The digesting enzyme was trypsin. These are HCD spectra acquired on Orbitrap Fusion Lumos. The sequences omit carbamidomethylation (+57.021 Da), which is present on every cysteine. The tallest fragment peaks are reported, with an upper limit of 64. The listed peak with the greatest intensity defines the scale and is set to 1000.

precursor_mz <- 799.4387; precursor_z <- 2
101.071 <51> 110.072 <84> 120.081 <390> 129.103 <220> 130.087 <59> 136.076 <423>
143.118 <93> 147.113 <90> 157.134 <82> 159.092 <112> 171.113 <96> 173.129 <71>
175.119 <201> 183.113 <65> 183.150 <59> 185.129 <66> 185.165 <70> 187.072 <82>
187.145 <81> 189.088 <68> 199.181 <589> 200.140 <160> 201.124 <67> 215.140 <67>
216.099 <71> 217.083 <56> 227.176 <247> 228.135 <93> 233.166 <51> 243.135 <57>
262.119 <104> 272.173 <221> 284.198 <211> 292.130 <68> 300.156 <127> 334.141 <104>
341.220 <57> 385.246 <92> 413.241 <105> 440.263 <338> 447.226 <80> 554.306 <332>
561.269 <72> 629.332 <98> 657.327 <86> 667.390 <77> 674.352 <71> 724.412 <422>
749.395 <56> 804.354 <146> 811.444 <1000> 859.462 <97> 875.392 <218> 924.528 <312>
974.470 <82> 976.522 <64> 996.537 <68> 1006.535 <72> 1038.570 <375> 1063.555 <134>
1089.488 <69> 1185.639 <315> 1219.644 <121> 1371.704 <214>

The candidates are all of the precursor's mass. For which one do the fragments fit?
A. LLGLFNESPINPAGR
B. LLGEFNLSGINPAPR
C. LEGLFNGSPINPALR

It's B: LLGEFNLSGINPAPR.

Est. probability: 99%
Marked peaks:
y1: 175.119
y2: 272.173
y4: 440.263
y5: 554.306
y6: 667.390
y7: 724.412
y8: 811.444
y9: 924.528
y10: 1038.570
y11: 1185.639
y13: 1371.704
b2: 227.176
b3: 284.198
b4: 413.241
b6: 674.352
b6-NH3: 657.327
a2: 199.181
a4: 385.246
internal LG-CO: 143.118
internal LG: 171.113
internal LS-CO: 173.129
internal LS-H2O: 183.113
internal GE: 187.072
internal NL-CO: 200.140
internal LS: 201.124
internal NL: 228.135
internal FN: 262.119
internal LGE: 300.156
internal GEF: 334.141
internal LGEF: 447.226
imm(F): 120.081